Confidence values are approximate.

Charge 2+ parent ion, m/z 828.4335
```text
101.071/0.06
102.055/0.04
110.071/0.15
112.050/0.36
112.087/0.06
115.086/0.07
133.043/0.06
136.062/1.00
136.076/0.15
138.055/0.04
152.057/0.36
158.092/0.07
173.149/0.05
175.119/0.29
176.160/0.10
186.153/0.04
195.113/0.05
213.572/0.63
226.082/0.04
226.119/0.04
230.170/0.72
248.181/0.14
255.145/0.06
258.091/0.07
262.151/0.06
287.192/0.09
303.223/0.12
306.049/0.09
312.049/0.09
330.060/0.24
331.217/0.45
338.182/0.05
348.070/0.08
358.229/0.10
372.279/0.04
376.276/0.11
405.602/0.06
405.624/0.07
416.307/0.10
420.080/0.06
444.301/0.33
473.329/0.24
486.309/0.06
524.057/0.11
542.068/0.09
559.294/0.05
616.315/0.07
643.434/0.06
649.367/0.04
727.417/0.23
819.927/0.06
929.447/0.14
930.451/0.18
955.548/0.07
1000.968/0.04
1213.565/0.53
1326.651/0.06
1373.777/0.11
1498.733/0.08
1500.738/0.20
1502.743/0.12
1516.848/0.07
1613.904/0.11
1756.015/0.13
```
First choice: (tmt)-TLPADVQNYYSR
Estimated probability: 0.90
Modified residues: a TMT 6/10/11-plex tag on the N-terminus | Molecular formula: C71[13C]4H115N18[15N]O23 | Calculated monoisotopic mass: 1654.8518 Da | Matched intensity: 30% | Cleavages seen: 5 of 11 | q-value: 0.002 | From protein: Protein SCAF11 (SCAF11, Q99590) | Organism: Homo sapiens | Observed mass: 1654.852 Da | Order taken from the database: P3-D5, V6-Y10
Annotated peaks: 101.071 imm(Q) | 112.087 imm(R-17) | 136.076 imm(Y) | 158.092 y1-17 | 175.119 y1 | 230.170 whole tag | 262.151 y2 | 303.223 a1 | 331.217 b1 | 416.307 a2 | 444.301 b2 | 727.417 b5 | 819.927 precursor-17^2 | 929.447 y7

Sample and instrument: Biological source: Homo sapiens. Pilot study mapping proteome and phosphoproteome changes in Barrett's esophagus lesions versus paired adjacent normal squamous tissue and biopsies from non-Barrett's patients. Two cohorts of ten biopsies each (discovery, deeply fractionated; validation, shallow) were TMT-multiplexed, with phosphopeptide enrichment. Sample conditions: material: esophageal biopsy; multiplexed: Barrett's esophagus, paired adjacent normal and non-Barrett's control biopsies. Proteins were proteolysed with trypsin. Run on Q Exactive HF-X. These are deconvoluted peaks, so an ion of higher charge, the precursor included, can appear at its 1+ m/z.